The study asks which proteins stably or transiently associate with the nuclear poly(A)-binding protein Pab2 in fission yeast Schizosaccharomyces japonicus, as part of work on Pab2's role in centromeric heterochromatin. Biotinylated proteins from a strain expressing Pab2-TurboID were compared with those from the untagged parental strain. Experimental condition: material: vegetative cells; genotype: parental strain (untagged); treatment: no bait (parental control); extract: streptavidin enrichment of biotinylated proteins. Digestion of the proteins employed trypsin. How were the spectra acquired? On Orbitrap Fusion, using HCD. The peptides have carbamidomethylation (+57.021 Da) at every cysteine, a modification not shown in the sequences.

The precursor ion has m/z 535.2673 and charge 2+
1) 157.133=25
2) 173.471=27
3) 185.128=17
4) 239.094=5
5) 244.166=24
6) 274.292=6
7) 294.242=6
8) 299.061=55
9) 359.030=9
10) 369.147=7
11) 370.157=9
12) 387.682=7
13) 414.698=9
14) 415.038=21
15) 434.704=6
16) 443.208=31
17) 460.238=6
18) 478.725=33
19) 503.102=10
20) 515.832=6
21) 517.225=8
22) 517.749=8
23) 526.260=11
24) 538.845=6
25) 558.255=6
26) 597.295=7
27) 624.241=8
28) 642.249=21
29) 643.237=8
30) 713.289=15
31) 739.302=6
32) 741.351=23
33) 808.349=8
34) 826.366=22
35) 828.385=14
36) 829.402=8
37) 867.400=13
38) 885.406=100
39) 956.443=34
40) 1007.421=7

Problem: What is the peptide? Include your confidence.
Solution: LAGSGSHSEPK, probability 99%

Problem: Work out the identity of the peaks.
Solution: 157.13 a2, 185.13 b2, 244.17 y2, 414.70 y8²⁺, 443.21 y9²⁺, 460.24 y4, 478.73 y10²⁺, 526.26 precursor-H2O²⁺, 597.30 y5, 741.35 y7, 826.37 b9, 828.39 y8, 867.40 y9-H2O, 885.41 y9, 956.44 y10

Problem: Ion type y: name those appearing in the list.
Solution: y2, y4, y5, y7, y8, y9 and y10.

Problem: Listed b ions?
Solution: b2 and b9.

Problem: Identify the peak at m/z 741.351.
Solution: For m/z 741.351, the assignment is y7: the last 7 residues (GSHSEPK), charge 1+.